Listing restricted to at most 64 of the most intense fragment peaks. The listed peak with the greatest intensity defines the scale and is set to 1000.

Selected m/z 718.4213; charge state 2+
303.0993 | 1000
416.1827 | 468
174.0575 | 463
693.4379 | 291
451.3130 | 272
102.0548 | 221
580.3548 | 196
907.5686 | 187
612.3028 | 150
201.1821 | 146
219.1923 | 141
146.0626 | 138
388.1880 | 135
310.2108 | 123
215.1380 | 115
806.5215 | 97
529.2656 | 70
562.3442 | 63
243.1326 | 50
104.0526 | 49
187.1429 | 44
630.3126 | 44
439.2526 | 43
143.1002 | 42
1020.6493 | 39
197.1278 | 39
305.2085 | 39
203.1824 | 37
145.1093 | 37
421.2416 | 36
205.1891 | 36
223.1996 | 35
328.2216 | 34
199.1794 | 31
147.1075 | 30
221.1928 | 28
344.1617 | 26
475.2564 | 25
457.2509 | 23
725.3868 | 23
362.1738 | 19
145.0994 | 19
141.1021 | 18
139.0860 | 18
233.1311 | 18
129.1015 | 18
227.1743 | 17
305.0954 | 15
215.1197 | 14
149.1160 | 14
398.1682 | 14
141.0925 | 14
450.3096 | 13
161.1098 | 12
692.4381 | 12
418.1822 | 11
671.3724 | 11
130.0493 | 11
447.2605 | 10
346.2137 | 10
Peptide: (+42.01)-MELITILEK(+304.21)
Confidence in the match: 0.99
Modifications: acetylation on the N-terminus and an iTRAQ 8-plex tag on K9; Theoretical neutral mass: 1434.8311 Da; Share of listed intensity explained: 82%; Measured neutral mass: 1434.828 Da; Order not shown by the fragments: none
Peak assignments: b2 (303.0993); b3 (416.1827); b1 (174.0575); y3 (693.4379); y1 (451.3130); Imm-E (102.0548); y2 (580.3548); y5 (907.5686); b5-H2O (612.3028); a1 (146.0626); a3 (388.1880); internal LIT-H2O (310.2108); internal IT (215.1380); y4 (806.5215); b4 (529.2656); y2-H2O (562.3442); internal EL (243.1326); Imm-M (104.0526); internal IT-CO (187.1429); b5 (630.3126); y6 (1020.6493); internal IT-H2O (197.1278); intact tag (305.2085); internal LIT (328.2216); internal LI-CO (199.1794); b6-H2O (725.3868); internal LI (227.1743); b3-H2O (398.1682)

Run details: The proteins were cleaved with trypsin. Mass spectrometer: Q Exactive.